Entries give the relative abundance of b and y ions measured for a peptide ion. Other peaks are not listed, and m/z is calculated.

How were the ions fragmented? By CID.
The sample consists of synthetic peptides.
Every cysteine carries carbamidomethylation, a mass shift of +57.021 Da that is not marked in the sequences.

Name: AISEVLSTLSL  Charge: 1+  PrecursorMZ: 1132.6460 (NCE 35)
500.271=8 b5
613.356=31 b6
633.382=8 y6
700.388=13 b7
801.435=46 b8
861.493=3 y8
914.519=100 b9
948.525=3 y9
1001.551=90 b10

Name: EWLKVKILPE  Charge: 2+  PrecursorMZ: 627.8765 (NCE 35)
245.113=100 y2
300.192=2 y5 2+
316.129=12 b2
349.726=8 y6 2+
358.197=14 y3
392.739=1 b6 2+
413.773=2 y7 2+
429.213=4 b3
470.315=7 y8 2+
471.281=3 y4
505.823=2 b8 2+
554.350=8 b9 2+
557.308=5 b4
563.355=29 y9 2+
599.376=41 y5
656.377=8 b5
698.445=25 y6
784.472=4 b6
826.540=25 y7
897.556=13 b7
939.624=17 y8
1010.640=77 b8
1125.703=2 y9

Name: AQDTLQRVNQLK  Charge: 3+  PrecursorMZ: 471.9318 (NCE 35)
200.103=7 b2
315.130=2 b3
379.238=1 y6 2+
443.267=3 y7 2+
499.809=3 y8 2+
550.333=11 y9 2+
607.846=100 y10 2+
671.875=2 y11 2+